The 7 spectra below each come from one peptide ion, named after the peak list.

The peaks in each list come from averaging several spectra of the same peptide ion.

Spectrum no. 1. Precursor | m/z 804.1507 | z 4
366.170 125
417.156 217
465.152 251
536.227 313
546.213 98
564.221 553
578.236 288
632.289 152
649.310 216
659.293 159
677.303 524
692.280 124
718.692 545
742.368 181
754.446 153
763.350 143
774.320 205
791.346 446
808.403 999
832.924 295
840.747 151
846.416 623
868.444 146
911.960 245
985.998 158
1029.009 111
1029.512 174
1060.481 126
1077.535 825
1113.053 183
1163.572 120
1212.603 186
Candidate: VSDDFINPTAPSFSAPSRPTNEEPARPSVK
Confidence: strong, 90%
Lower-ranked matches: nothing close
Molecular formula: C140H217N39O48
Fragment matches: 754.45 is y7+, 832.92 is y15++, 868.44 is y16++, 911.96 is y17++, 1029.01 is y19++, 1077.54 is y20++, 718.69 is y20+++, 1113.05 is y21++, 742.37 is y21+++, 1163.57 is y22++, 808.40 is y23+++, 846.42 is y24+++, 417.16 is b4+, 564.22 is b5+, 677.30 is b6+, 791.35 is b7+, 1060.48 is b10+, 546.21 is b5-H2O+, 659.29 is b6-H2O+, 774.32 is b7-NH3+, 536.23 is a5+, 649.31 is a6+, 763.35 is a7+, 465.15 is SDDF internal, 1029.51 is y19++ M+1

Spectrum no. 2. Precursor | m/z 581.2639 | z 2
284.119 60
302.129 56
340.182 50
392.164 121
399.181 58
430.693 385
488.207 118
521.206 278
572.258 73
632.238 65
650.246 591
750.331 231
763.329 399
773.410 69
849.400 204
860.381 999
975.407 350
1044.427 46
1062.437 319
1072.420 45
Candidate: VSDPLEEGC(+57.02)R
Confidence: very strong, 99%
Lower-ranked matches: nothing close
Molecular formula: C46H76N14O19S
Fragment matches: 392.16 is y3+, 521.21 is y4+, 650.25 is y5+, 763.33 is y6+, 860.38 is y7+, 430.69 is y7++, 975.41 is y8+, 488.21 is y8++, 1062.44 is y9+, 302.13 is b3+, 399.18 is b4+, 632.24 is y5-H2O+, 1044.43 is y9-H2O+, 284.12 is b3-H2O+, 340.18 is PLE internal

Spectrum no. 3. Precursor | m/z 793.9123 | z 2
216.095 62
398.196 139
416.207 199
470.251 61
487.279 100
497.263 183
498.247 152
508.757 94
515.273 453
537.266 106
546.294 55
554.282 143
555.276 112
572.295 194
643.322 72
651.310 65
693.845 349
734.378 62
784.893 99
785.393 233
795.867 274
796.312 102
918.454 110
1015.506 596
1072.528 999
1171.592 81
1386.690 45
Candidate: TVTNVGPPSSTYHVK
Confidence: very strong, 99%
Lower-ranked matches: nothing close
Molecular formula: C70H111N19O23
Fragment matches: 546.29 is y4+, 734.38 is y6+, 918.45 is y8+, 1015.51 is y9+, 1072.53 is y10+, 1171.59 is y11+, 643.32 is y12++, 1386.69 is y13+, 693.85 is y13++, 416.21 is b4+, 515.27 is b5+, 572.30 is b6+, 398.20 is b4-H2O+, 497.26 is b5-H2O+, 498.25 is b5-NH3+, 554.28 is b6-H2O+, 555.28 is b6-NH3+, 487.28 is a5+, 784.89 is precursor-H2O++, 785.39 is precursor-NH3++, 216.10 is TN internal

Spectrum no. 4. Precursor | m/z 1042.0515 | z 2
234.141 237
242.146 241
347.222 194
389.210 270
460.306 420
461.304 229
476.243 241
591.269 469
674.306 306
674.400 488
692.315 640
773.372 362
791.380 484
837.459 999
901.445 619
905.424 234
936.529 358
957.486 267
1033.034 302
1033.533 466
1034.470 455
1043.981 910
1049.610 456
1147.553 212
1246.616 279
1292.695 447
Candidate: VAAFSDTVNELVYDVLISK
Confidence: very strong, 99%
Lower-ranked matches: nothing close
Molecular formula: C95H151N21O31
Fragment matches: 234.14 is y2+, 347.22 is y3+, 460.31 is y4+, 674.40 is y6+, 837.46 is y7+, 936.53 is y8+, 1049.61 is y9+, 1292.70 is y11+, 242.15 is b3+, 389.21 is b4+, 476.24 is b5+, 591.27 is b6+, 692.32 is b7+, 791.38 is b8+, 905.42 is b9+, 1034.47 is b10+, 1147.55 is b11+, 1246.62 is b12+, 674.31 is b7-H2O+, 773.37 is b8-H2O+, 1033.03 is precursor-H2O++, 1033.53 is precursor-NH3++, 461.30 is y4+ M+1

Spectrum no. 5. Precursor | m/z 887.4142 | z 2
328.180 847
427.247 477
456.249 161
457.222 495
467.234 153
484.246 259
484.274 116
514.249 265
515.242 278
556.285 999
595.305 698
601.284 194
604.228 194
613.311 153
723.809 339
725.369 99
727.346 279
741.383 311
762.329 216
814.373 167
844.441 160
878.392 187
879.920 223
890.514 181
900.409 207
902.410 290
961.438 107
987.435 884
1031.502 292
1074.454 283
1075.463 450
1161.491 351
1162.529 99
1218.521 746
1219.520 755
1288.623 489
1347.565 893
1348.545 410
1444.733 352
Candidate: VVEVEGSSSSSMADVYK
Confidence: very strong, 99%
Lower-ranked matches: nothing close
Molecular formula: C74H120N18O30S
Fragment matches: 595.31 is y5+, 900.41 is y8+, 987.44 is y9+, 1074.45 is y10+, 1161.49 is y11+, 1218.52 is y12+, 1347.57 is y13+, 723.81 is y14++, 328.18 is b3+, 427.25 is b4+, 556.29 is b5+, 613.31 is b6+, 961.44 is b10+, 878.39 is precursor-H2O++, 457.22 is VEVE internal, 1219.52 is y12+ M+1

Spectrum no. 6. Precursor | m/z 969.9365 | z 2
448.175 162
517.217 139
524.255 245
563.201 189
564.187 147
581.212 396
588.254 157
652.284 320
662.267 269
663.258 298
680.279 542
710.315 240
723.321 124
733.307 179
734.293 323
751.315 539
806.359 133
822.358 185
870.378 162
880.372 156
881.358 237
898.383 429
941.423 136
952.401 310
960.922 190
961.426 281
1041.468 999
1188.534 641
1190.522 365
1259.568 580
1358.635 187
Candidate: YNSTDVAFAPYGEYWR
Confidence: strong, 90%
Lower-ranked matches: nothing close
Molecular formula: C91H119N21O27
Fragment matches: 524.26 is y3+, 710.32 is y5+, 1041.47 is y8+, 1188.53 is y9+, 1259.57 is y10+, 1358.64 is y11+, 581.21 is b5+, 680.28 is b6+, 751.32 is b7+, 898.38 is b8+, 448.18 is b4-H2O+, 563.20 is b5-H2O+, 564.19 is b5-NH3+, 662.27 is b6-H2O+, 663.26 is b6-NH3+, 733.31 is b7-H2O+, 734.29 is b7-NH3+, 880.37 is b8-H2O+, 881.36 is b8-NH3+, 652.28 is a6+, 723.32 is a7+, 870.38 is a8+, 960.92 is precursor-H2O++, 961.43 is precursor-H2O++ M+1

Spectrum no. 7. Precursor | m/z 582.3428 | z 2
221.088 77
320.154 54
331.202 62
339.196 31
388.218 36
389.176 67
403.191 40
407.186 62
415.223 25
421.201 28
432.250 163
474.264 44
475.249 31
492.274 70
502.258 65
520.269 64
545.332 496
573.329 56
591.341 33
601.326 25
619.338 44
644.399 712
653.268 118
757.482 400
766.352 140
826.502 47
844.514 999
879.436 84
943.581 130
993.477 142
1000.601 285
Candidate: YGVSLVLTGVR
Confidence: very strong, 99%
Lower-ranked matches: nothing close
Molecular formula: C53H90N14O15
Fragment matches: 331.20 is y3+, 432.25 is y4+, 545.33 is y5+, 644.40 is y6+, 757.48 is y7+, 844.51 is y8+, 943.58 is y9+, 1000.60 is y10+, 221.09 is b2+, 320.15 is b3+, 407.19 is b4+, 520.27 is b5+, 619.34 is b6+, 415.22 is y4-NH3+, 826.50 is y8-H2O+, 389.18 is b4-H2O+, 502.26 is b5-H2O+, 601.33 is b6-H2O+, 492.27 is a5+, 591.34 is a6+, 573.33 is precursor-H2O++

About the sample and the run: The sample was obtained from Zea mays. The method of fragmentation was CID.